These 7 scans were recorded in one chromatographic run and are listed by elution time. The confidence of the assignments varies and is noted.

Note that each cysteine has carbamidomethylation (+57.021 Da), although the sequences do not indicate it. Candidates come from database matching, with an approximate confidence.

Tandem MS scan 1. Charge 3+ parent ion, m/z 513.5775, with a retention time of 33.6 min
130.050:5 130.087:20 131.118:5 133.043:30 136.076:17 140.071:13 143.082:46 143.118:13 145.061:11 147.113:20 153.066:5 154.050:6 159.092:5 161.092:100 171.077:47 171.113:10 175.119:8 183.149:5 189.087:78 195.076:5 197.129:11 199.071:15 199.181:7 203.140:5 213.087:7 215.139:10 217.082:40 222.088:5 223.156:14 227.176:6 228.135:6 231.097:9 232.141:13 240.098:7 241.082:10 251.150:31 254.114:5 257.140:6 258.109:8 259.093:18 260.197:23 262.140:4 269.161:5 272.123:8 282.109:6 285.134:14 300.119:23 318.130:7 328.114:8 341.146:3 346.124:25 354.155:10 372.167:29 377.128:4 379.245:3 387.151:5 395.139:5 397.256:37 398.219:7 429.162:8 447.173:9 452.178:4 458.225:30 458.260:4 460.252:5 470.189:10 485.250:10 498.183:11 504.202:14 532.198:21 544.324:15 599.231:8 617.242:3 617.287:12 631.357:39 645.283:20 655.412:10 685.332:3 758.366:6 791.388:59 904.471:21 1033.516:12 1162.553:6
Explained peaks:
130.09 → y1-NH3
133.04 → C(cam) immonium
147.11 → y1
161.09 → a2
171.08 → b2-H2O
189.09 → b2
260.20 → y2
262.14 → a3
272.12 → b3-H2O
300.12 → internal TSE-H2O
318.13 → internal TSE
328.11 → internal SEE-H2O
346.12 → internal SEE
354.16 → internal SFH-H2O
372.17 → internal SFH
377.13 → internal CSF-H2O
379.25 → y3-H2O
395.14 → internal CSF
397.26 → y3
398.22 → internal FHL
447.17 → internal TSEE
485.25 → internal SFHL
532.20 → internal CSFH
544.32 → y4
617.24 → b6-H2O
631.36 → y5
791.39 → y6
904.47 → y7
1033.52 → y8
1162.55 → y9
Proposed sequence: TSTSEEICSFHLK [0.99]

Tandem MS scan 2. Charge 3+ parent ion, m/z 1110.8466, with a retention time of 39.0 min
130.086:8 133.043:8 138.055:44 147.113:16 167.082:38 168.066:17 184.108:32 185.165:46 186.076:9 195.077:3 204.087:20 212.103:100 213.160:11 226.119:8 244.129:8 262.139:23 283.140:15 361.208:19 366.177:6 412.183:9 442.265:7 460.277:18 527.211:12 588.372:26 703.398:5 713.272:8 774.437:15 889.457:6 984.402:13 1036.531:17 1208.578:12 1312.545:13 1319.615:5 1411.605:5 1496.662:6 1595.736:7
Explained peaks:
130.09 → y1-NH3
133.04 → C(cam) immonium
147.11 → y1
184.11 → internal PN-CO
185.17 → a2
212.10 → internal PN
213.16 → b2
244.13 → y2-H2O
262.14 → y2
283.14 → internal PGQ
361.21 → y3
366.18 → internal PNPG
412.18 → internal PGQE
442.27 → y4-H2O
460.28 → y4
527.21 → internal PGQED
588.37 → y5
703.40 → y6
774.44 → y7
889.46 → y8
1036.53 → y9
1208.58 → y11
1319.62 → y12-NH3
1496.66 → y13
1595.74 → y14
Proposed sequence: LVPNPGQEDADRDGVGDVCQGDFDADKVVDK [0.90]

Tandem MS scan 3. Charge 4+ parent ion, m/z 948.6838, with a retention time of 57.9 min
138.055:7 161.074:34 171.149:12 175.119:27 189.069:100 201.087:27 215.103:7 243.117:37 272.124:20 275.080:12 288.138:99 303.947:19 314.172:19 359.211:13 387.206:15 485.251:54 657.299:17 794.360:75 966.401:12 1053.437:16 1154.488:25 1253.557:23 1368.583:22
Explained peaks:
161.07 → a2
175.12 → y1
189.07 → b2
201.09 → internal AE
215.10 → internal VD
272.12 → internal AEA
275.08 → internal NC
288.14 → b3
314.17 → internal VVD
359.21 → a4
387.21 → b4
485.25 → y3
657.30 → y5
794.36 → y6
966.40 → y8
1053.44 → y9
1154.49 → y10
1253.56 → y11
1368.58 → y12
Proposed sequence: GMVVDENCNNLAEAVISVSGINHDVTSGDHGDYFR [0.90]

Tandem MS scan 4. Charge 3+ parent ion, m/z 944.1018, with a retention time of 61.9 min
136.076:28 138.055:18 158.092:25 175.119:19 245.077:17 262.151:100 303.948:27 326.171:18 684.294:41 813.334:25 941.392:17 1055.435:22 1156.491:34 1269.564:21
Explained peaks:
136.08 → Y immonium
158.09 → a2
175.12 → y1
245.08 → internal DE
262.15 → y2
326.17 → internal PLD
684.29 → y6
813.33 → y7
941.39 → y8
1055.44 → y9
1156.49 → y10
1269.56 → y11
Proposed sequence: NAPLDSNM(+15.99)VIFDEVITNQEGSYDSR [0.90]

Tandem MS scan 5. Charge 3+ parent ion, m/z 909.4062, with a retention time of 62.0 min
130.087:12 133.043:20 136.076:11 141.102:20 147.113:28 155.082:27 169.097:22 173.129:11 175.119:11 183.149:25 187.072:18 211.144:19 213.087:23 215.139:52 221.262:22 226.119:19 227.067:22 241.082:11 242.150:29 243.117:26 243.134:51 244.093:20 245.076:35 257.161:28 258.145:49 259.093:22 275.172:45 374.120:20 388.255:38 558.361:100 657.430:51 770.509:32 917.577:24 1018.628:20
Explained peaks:
130.09 → y1-NH3
133.04 → C(cam) immonium
147.11 → y1
187.07 → internal GE
215.14 → a2
227.07 → internal ED-H2O
241.08 → internal EE-H2O
242.15 → internal IQ
243.13 → b2
244.09 → internal DQ
245.08 → internal ED
257.16 → y2-H2O
258.15 → y2-NH3
259.09 → internal EE
275.17 → y2
374.12 → internal EED
388.26 → y3
558.36 → y5
657.43 → y6
770.51 → y7
917.58 → y8
1018.63 → y9
Proposed sequence: LEEEDEDQDDGESGCTFLVGLIQK [0.90]

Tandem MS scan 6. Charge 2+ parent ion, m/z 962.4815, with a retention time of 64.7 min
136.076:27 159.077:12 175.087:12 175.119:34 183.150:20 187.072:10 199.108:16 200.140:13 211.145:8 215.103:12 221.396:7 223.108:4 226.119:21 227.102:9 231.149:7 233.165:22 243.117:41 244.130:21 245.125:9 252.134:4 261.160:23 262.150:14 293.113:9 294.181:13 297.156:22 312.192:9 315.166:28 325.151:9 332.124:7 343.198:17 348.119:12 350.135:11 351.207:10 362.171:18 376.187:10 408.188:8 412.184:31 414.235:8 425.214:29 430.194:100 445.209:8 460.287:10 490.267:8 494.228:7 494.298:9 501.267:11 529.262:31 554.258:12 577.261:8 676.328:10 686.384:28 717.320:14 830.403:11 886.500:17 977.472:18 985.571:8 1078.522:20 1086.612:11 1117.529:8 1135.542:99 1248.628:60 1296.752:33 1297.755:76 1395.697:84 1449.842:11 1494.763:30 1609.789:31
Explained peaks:
136.08 → Y immonium
159.08 → a2
175.12 → y1
187.07 → b2
200.14 → internal AK
215.10 → internal DV
244.13 → internal KD
245.13 → y2-NH3
262.15 → y2
293.11 → internal YE
297.16 → b3-H2O
315.17 → b3
343.20 → internal KDV
362.17 → internal DVF
408.19 → y3-NH3
412.18 → b4-H2O
414.24 → internal AKDV
425.21 → y3
430.19 → b4
490.27 → internal KDVF
501.27 → a5
529.26 → b5
554.26 → y4
676.33 → b6
717.32 → y5
830.40 → y6
977.47 → y7
1078.52 → y8
1117.53 → y9-H2O
1135.54 → y9
1248.63 → y10
1395.70 → y11
1494.76 → y12
1609.79 → y13
Proposed sequence: DAKDVFLGTFLYEYSR [0.99]
Likely also present: LFDSYPITVTVPEVVSR (2+), giving b2 261.16, b3 376.19, y4 460.29, y6 686.38, y8 886.50, y9 985.57, y10 1086.61, y12 1296.75

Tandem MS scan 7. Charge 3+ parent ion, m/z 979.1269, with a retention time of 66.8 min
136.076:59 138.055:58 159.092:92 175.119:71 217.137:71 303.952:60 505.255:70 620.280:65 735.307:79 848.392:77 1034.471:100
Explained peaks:
136.08 → Y immonium
159.09 → W immonium
175.12 → y1
217.14 → a2
505.26 → y4
620.28 → y5
735.31 → y6
848.39 → y7
1034.47 → y8
Proposed sequence: MLGYSTGTAITSFGGGTGEIWLDDVACR [0.60]

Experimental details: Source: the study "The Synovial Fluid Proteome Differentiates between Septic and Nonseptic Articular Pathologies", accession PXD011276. Source species: Equus caballus. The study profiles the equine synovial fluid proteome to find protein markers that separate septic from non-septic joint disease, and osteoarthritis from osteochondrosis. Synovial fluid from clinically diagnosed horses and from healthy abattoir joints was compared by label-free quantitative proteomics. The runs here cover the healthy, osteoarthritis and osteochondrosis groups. Cleavage enzyme: trypsin. Instrument of acquisition: Q Exactive.